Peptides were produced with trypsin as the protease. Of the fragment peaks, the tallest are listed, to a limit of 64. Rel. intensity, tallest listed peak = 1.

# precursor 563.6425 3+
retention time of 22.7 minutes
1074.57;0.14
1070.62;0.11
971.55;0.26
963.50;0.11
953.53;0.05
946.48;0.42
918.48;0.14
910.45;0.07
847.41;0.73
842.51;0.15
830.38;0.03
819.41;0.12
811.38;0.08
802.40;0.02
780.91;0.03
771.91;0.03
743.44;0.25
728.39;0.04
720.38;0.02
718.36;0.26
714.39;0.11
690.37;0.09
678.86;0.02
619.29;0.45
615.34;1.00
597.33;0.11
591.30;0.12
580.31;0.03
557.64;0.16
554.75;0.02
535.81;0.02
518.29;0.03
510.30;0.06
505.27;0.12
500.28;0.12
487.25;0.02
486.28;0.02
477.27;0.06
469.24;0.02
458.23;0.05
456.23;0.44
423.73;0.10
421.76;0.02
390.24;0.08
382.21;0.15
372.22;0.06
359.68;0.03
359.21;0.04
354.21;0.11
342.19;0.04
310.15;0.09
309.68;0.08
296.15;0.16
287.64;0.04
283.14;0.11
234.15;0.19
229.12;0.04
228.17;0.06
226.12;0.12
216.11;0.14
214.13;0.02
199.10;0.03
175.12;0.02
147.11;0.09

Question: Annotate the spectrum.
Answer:
ion	m/z
y1 +K	147.11
y2 +S	234.15
y4 +GV	390.24
y5 +Q	518.29
y6 +P	615.34
y7 +K	743.44
y7^2	372.22
y8 +V	842.51
y8^2	421.76
y9 +E	971.55
y9^2	486.28
y10 +V	1070.62
y10^2	535.81
b2 +RG	214.13
b3 +Q	342.19
b4 +N	456.23
b5 +Y	619.29
b5^2	310.15
b6 +V	718.36
b6^2	359.68
b7 +E	847.41
b8 +V	946.48
b9 +K	1074.57
b12^2 +PQG	678.86
b13^2 +V	728.39
b14^2 +S	771.91
y5-H2O	500.28
y6-H2O	597.33
y9-H2O^2	477.27
b7-NH3	830.38
a5	591.30
a6	690.37
a7	819.41
a8	918.48
p-H2O^3	557.64
internal PQ	226.12
internal VK	228.17
internal VE	229.12
internal PQG	283.14
internal KPQ	354.21
internal PQGV	382.21
internal PQGVS	469.24

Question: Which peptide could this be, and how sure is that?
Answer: RGQNYVEVKPQGVSK
Confidence in the match: confident, 99%

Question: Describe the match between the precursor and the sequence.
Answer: Taking 563.6408 as the calculated m/z, the error equals +3.0 ppm.

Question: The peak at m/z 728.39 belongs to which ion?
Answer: What appears at m/z 728.39 is b13^2, namely the first 13 residues (RGQNYVEVKPQGV), charge 2+.

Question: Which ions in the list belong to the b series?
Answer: b2, b3, b4, b5, b6, b7, b8, b9, b12, b13 and b14.

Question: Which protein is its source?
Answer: Alpha,alpha-trehalose-phosphate synthase [UDP-forming] 6 (TPS6, Q94AH8), residues 755 to 769; the same sequence is also encoded elsewhere (other genes: 1).